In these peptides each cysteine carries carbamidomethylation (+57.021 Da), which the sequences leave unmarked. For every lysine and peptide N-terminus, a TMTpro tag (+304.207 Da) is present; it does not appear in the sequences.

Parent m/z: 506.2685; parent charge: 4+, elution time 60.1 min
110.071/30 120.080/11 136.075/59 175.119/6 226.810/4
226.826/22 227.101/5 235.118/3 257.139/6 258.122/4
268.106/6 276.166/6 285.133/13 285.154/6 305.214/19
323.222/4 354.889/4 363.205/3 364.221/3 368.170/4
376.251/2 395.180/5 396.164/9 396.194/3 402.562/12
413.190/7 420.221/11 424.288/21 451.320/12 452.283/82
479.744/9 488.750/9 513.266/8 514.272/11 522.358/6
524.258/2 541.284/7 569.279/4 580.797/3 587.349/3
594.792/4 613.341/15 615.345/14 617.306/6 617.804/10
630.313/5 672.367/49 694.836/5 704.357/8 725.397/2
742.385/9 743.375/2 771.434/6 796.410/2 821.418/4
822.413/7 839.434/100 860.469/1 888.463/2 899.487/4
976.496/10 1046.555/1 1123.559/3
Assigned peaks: 839.43 -> y7, 452.28 -> b1, 136.08 -> Y immonium, 672.37 -> b3, 110.07 -> H immonium, 424.29 -> a1, 305.21 -> whole tag, 613.34 -> y5, 615.35 -> b2, 285.13 -> int FH, 514.27 -> y4, 420.22 -> y7^2, 120.08 -> F immonium, 617.80 -> y10-17^2, 976.50 -> y8, 742.39 -> y6, 488.75 -> y8^2, 479.74 -> y8-18^2, 704.36 -> y12^2, 413.19 -> int QFH, 822.41 -> y7-17, 617.31 -> y10-18^2, 771.43 -> b4, 285.15 -> int GVQ, 175.12 -> y1, 257.14 -> int FH-28, 276.17 -> y2, 227.10 -> int PE, 899.49 -> b5, 821.42 -> y7-18, 587.35 -> a2, 235.12 -> int HP, 1123.56 -> y9, 396.19 -> y3-17, 524.26 -> y13^3, 796.41 -> b11-18^2, 1046.56 -> b6
Top candidate: FYGVQFHPEVTHTR (99%)
Chemical formula: C88[13C]7H137N23[15N]2O24; Calculated monoisotopic mass: 2021.0444 Da; Intensity explained: 80%; Precursor neutral mass: 2021.045 Da; Order taken from the database: T11-H12

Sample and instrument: The peptides result from digestion with trypsin. MS used: Orbitrap Fusion Lumos.